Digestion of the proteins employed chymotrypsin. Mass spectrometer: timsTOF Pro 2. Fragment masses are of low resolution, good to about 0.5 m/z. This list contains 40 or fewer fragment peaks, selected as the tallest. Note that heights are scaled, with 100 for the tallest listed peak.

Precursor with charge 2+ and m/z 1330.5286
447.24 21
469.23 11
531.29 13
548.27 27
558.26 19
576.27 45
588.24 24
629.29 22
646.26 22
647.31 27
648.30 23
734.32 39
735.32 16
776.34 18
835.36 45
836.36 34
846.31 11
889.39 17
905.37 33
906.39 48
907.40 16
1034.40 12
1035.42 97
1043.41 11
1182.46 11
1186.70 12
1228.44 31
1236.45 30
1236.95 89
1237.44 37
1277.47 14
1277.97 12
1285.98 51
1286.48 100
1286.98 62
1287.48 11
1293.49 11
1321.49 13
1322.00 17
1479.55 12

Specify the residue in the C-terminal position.
Alanine, i.e. A.

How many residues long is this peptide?
Its length is 23 residues.

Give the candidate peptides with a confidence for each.
QQYQDATAEEEGEFEEEAEEEVA
How sure: almost certain

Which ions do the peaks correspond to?
b9: 1035.42
b8: 906.39
b7: 835.36
y5: 576.27
b6: 734.32
y8: 905.37
y6: 647.31
b4: 548.27
b5-NH3: 646.26
y6-H2O: 629.29
y4: 447.24
y5-H2O: 558.26
y7: 776.34
b8-NH3: 889.39
b6 13C: 735.32
b8 13C: 907.40
precursor-H2O(2+): 1321.49
b4-NH3: 531.29
y9: 1034.40
b13: 1479.55
b11: 1293.49

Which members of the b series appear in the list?
b4, b6, b7, b8, b9, b11 and b13.

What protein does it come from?
Tubulin beta-4B chain (TUBB4B, P68371), residues 423 to 445.

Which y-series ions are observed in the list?
y4, y5, y6, y7, y8 and y9.